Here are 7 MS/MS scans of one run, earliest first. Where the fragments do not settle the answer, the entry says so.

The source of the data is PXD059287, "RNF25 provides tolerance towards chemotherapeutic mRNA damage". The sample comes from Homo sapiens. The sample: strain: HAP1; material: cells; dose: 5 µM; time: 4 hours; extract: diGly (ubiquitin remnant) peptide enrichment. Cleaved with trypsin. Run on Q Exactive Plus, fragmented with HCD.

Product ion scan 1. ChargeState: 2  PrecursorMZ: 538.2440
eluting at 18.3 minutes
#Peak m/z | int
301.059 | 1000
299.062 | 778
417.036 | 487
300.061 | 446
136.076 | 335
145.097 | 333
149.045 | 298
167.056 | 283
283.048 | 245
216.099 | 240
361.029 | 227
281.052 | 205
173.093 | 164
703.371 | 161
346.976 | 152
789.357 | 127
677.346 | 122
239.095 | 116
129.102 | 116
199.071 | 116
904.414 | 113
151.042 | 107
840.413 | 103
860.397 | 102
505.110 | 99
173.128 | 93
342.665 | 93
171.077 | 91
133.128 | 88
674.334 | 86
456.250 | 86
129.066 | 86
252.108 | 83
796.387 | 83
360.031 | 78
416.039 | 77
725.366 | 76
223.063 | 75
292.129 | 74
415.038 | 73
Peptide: TNADTDGM(ox)VK(+8) 0.55; or something unlisted 0.45
Marked peaks: 216.099 (b2), 789.357 (y7), 199.071 (b2-NH3), 860.397 (y8), 674.334 (y6), 796.387 (y8-CH4SO)

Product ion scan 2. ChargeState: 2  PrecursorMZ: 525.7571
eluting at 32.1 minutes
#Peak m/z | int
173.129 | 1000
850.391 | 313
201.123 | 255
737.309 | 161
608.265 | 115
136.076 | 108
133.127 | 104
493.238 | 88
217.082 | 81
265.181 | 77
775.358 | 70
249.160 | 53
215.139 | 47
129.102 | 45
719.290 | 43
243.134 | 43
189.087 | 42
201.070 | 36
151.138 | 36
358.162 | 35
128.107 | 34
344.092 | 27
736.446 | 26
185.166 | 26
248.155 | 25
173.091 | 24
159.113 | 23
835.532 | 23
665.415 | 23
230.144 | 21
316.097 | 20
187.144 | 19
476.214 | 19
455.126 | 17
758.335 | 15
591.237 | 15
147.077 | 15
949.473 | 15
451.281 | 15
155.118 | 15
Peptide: TVIEDC[+125.0477]NK[+4.0251] 0.90
Species: Homo sapiens
Marked peaks: 173.129 (a2), 850.391 (y6), 201.123 (b2), 737.309 (y5), 608.265 (y4), 133.127 (y1-H2O), 493.238 (y3), 265.181 (y2), 215.139 (int(IE-CO)), 719.290 (y5-H2O), 243.134 (int(IE)), 151.138 (y1), 358.162 (int(IED)), 344.092 (int(DC[+125.0477])), 248.155 (y2-NH3), 316.097 (int(DC[+125.0477]-CO)), 476.214 (y3-NH3), 591.237 (y4-NH3)

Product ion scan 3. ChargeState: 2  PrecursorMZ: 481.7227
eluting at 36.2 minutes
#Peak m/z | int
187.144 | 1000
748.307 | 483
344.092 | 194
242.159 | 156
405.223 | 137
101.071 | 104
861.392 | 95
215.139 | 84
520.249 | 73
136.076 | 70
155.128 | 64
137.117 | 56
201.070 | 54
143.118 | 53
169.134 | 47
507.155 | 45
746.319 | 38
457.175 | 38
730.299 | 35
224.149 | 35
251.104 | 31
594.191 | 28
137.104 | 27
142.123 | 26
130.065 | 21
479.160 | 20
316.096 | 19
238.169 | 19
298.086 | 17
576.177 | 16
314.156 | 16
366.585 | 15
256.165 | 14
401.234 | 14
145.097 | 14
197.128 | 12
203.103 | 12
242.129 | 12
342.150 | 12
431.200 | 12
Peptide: TLC[+125.0477]DYSK[+8.0142] 0.90
Species: Homo sapiens
Marked peaks: 187.144 (a2), 748.307 (y5), 344.092 (int(C[+125.0477]D)), 242.159 (y2), 405.223 (y3), 861.392 (y6), 215.139 (b2), 520.249 (y4), 136.076 (immonium Y), 155.128 (y1), 137.117 (y1-H2O), 507.155 (int(C[+125.0477]DY)), 457.175 (int(LC[+125.0477]D)), 730.299 (y5-H2O), 224.149 (y2-H2O), 251.104 (int(YS)), 594.191 (int(C[+125.0477]DYS)), 316.096 (int(C[+125.0477]D-CO)), 314.156 (int(LC[+125.0477]-CO)), 197.128 (b2-H2O), 342.150 (int(LC[+125.0477])), 431.200 (y6 2+)

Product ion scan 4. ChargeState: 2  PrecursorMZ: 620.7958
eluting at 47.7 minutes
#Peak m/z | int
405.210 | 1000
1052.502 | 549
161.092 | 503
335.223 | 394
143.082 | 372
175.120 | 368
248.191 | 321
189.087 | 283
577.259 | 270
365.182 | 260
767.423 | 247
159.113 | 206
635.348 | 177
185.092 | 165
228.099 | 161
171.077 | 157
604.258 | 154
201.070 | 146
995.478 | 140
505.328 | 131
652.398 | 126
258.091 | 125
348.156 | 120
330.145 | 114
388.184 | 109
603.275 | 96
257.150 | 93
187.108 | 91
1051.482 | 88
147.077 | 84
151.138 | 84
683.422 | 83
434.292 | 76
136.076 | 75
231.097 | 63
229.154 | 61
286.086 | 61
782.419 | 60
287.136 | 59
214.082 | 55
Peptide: STGC[+125.0477]DFAVSPK[+4.0251] 0.90
Species: Homo sapiens
Marked peaks: 405.210 (int(FAVS)), 1052.502 (y9), 161.092 (a2), 335.223 (y3), 248.191 (y2), 189.087 (b2), 767.423 (y7), 159.113 (int(VS-CO)), 185.092 (int(SP)), 228.099 (b3-H2O), 171.077 (b2-H2O), 995.478 (y8), 505.328 (y5), 652.398 (y6), 258.091 (int(GC[+125.0477]-CO)), 187.108 (int(VS)), 151.138 (y1), 434.292 (y4), 286.086 (int(GC[+125.0477]))

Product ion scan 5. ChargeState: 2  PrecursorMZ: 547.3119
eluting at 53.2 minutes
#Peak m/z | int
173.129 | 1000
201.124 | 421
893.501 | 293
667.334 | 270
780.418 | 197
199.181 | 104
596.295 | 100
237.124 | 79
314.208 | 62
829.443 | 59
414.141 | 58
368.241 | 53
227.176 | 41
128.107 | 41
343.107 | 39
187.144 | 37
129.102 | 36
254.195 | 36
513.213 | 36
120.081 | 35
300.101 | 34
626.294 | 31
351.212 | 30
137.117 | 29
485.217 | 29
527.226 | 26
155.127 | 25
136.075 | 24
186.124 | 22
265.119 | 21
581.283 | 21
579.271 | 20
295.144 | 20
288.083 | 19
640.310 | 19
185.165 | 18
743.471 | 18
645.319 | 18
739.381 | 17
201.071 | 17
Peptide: TVLIAC[+125.0477]NVK[+8.0142] 0.90
Species: Homo sapiens
Marked peaks: 173.129 (a2), 201.124 (b2), 893.501 (y7), 667.334 (y5), 780.418 (y6), 199.181 (int(LI-CO)), 596.295 (y4), 314.208 (b3), 368.241 (y3), 227.176 (int(LI)), 343.107 (int(C[+125.0477]N)), 254.195 (y2), 513.213 (int(AC[+125.0477]NV)), 300.101 (int(AC[+125.0477])), 351.212 (y3-NH3), 137.117 (y1-H2O), 527.226 (int(IAC[+125.0477]N)), 155.127 (y1), 579.271 (y4-NH3)

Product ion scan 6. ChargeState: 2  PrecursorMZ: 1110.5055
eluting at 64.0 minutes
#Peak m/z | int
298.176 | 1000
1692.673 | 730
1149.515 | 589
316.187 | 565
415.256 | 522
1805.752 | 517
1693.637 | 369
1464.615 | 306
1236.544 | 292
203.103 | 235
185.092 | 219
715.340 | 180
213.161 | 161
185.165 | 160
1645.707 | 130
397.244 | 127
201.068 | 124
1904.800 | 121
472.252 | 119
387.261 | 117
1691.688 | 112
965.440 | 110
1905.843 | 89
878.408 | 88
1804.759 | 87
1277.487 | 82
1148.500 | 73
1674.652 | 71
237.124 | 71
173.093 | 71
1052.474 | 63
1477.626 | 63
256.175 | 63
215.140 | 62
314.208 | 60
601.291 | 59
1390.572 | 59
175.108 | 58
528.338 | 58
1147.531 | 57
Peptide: TTIVIC[+125.0477]C[+125.0477]SPSSYNESETK[+8.0142] 0.90
Species: Homo sapiens
Marked peaks: 298.176 (b3-H2O), 1692.673 (y13), 1149.515 (y10), 316.187 (b3), 415.256 (b4), 1805.752 (y14), 1464.615 (y12), 1236.544 (y11), 203.103 (b2), 185.092 (b2-H2O), 715.340 (y6), 213.161 (int(IV)), 185.165 (int(IV-CO)), 397.244 (b4-H2O), 1904.800 (y15), 472.252 (y4), 387.261 (a4), 965.440 (y8), 878.408 (y7), 1674.652 (y13-H2O), 1052.474 (y9), 256.175 (y2), 215.140 (int(TI)), 314.208 (int(TIV)), 601.291 (y5), 175.108 (a2), 528.338 (b5)

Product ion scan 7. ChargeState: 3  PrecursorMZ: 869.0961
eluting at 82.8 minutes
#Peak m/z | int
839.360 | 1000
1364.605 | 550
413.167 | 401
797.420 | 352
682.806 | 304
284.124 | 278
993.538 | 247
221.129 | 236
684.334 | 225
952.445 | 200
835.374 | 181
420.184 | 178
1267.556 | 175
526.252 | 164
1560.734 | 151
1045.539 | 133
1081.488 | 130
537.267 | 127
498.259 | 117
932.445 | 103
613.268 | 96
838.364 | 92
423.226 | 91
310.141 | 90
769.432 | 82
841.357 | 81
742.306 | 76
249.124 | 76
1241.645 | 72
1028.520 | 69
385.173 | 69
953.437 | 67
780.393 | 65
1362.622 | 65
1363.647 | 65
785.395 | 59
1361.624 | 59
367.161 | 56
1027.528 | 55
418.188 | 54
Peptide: TFPPDLNFLPVPGEELPEEC[+125.0477]AR[+10.0083] 0.90
Species: Homo sapiens
Marked peaks: 839.360 (y6), 1364.605 (y11), 413.167 (int(PGEE)), 682.806 (y11 2+), 284.124 (int(PGE)), 221.129 (a2), 684.334 (int(PPDLNF)), 952.445 (y7), 420.184 (y6 2+), 1267.556 (y10), 526.252 (int(PGEEL)), 1560.734 (y13), 1045.539 (b9), 1081.488 (y8), 537.267 (int(PPDLN)), 932.445 (b8), 613.268 (y4), 423.226 (int(PPDL)), 310.141 (int(PPD)), 742.306 (y5), 249.124 (b2), 1028.520 (b9-NH3), 1027.528 (b9-H2O)